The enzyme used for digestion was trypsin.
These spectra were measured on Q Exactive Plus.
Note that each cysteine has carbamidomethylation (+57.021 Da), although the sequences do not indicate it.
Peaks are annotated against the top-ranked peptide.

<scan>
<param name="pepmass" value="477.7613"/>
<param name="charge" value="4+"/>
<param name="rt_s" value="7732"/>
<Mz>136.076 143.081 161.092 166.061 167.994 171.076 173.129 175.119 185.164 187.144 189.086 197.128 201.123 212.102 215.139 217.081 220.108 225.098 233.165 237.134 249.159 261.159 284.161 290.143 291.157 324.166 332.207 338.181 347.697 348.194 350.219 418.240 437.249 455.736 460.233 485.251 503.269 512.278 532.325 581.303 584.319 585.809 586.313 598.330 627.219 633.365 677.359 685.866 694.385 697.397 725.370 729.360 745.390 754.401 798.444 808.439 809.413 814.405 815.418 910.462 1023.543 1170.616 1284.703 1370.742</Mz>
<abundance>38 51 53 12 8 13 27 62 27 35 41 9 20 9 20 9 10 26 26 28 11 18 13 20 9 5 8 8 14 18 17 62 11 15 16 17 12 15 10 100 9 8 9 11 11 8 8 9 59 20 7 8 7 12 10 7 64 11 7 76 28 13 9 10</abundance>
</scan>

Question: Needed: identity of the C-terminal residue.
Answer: Residue: arginine (R).

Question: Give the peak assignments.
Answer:
* 175.12 = y1 +R
* 290.14 = y2 +D
* 418.24 = y3 +K
* 581.30 = y4 +Y
* 291.16 = y4²⁺
* 694.39 = y5 +L
* 347.70 = y5²⁺
* 809.41 = y6 +D
* 910.46 = y7 +T
* 455.74 = y7²⁺
* 1023.54 = y8 +L
* 512.28 = y8²⁺
* 1170.62 = y9 +F
* 585.81 = y9²⁺
* 1370.74 = y11 +SL
* 685.87 = y11²⁺
* 754.40 = y12²⁺ +H
* 503.27 = y12³⁺
* 189.09 = b2 +ST
* 677.36 = y5-NH3
* 745.39 = y12-H2O²⁺
* 171.08 = b2-H2O
* 284.16 = b3-H2O
* 161.09 = a2
* 173.13 = int. SL-CO
* 187.14 = int. TL-CO
* 197.13 = int. TL-H2O
* 201.12 = int. SL
* 215.14 = int. TL
* 217.08 = int. TD
* 225.10 = int. HS
* 233.17 = int. LF-CO
* 237.13 = int. VH
* 261.16 = int. LF
* 324.17 = int. VHS
* 338.18 = int. HSL
* 348.19 = int. SLF
* 350.22 = int. LVH
* 437.25 = int. LVHS
* 485.25 = int. HSLF
* 136.08 = imm(Y)
* 586.31 = y9²⁺ isotope

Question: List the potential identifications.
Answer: STLVHSLFLTDLYKDR [0.99]

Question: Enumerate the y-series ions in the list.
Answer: y1, y2, y3, y4, y5, y6, y7, y8, y9, y11 and y12.

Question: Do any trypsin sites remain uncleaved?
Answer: 1, after K14.

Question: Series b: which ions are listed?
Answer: b2.

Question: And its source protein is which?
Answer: Septin-5 (Septin5, Q9Z2Q6), residues 58 to 73 (other genes whose proteins hold it: 1).